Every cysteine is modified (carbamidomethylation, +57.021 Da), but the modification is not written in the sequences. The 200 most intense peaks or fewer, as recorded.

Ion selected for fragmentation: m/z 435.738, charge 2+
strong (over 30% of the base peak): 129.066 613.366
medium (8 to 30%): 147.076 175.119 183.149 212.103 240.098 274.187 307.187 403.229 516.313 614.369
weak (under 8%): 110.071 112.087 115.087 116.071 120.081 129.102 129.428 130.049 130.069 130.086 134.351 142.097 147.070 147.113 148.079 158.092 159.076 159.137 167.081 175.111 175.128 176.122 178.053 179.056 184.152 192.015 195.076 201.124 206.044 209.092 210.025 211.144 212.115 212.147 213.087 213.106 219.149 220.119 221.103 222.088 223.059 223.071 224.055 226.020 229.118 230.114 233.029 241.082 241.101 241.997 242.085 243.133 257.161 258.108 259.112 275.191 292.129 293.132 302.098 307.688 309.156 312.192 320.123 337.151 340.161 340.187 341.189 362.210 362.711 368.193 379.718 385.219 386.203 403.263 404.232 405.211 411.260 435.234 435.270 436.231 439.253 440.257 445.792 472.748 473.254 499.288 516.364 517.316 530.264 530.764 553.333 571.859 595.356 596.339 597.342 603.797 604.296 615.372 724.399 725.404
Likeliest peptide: EQPLEVR
Posterior probability: 99%
Chemical formula: C37H63N11O13
Calculated mass: 869.4607 Da
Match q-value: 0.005
Neutral mass: 869.461 Da
Fragment matches:
| m/z | ion |
|---|---|
| 112.087 | imm(R-17) |
| 158.092 | y1-17 |
| 175.119 | y1 |
| 176.122 | y1 iso1 |
| 183.149 | PL-28 internal |
| 184.152 | PL-28 internal iso1 |
| 201.124 | EV-28 internal |
| 211.144 | PL internal |
| 212.147 | PL internal iso1 |
| 229.118 | EV internal |
| 230.114 | a2 |
| 240.098 | b2-18 |
| 241.082 | b2-17 |
| 241.101 | b2-18 iso1 |
| 242.085 | b2-17 iso1 |
| 243.133 | LE internal |
| 257.161 | y2-17 |
| 258.108 | b2 |
| 259.112 | b2 iso1 |
| 274.187 | y2 |
| 275.191 | y2 iso1 |
| 307.187 | y5(2+) |
| 307.688 | y5(2+) iso1 |
| 337.151 | b3-18 |
| 340.187 | PLE internal |
| 341.189 | PLE internal iso1 |
| 362.210 | y6-18(2+) |
| 362.711 | y6-18(2+) iso1 |
| 385.219 | y3-18 |
| 386.203 | y3-17 |
| 403.229 | y3 |
| 404.232 | y3 iso1 |
| 439.253 | PLEV internal |
| 440.257 | PLEV internal iso1 |
| 499.288 | y4-17 |
| 516.313 | y4 |
| 517.316 | y4 iso1 |
| 595.356 | y5-18 |
| 596.339 | y5-17 |
| 597.342 | y5-17 iso1 |
| 613.366 | y5 |
| 614.369 | y5 iso1 |
| 615.372 | y5 iso2 |
| 724.399 | y6-17 |
| 725.404 | y6-17 iso1 |

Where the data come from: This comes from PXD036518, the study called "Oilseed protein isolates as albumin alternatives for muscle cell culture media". Sample conditions: organism: Glycine max; material: soybean protein isolate; extract: alkaline extraction, acid precipitation, soluble at pH 7.2, ultrafiltration 3 kDa. For digestion, trypsin was used. MS instrument: Orbitrap Exploris 480 | fragmentation: HCD.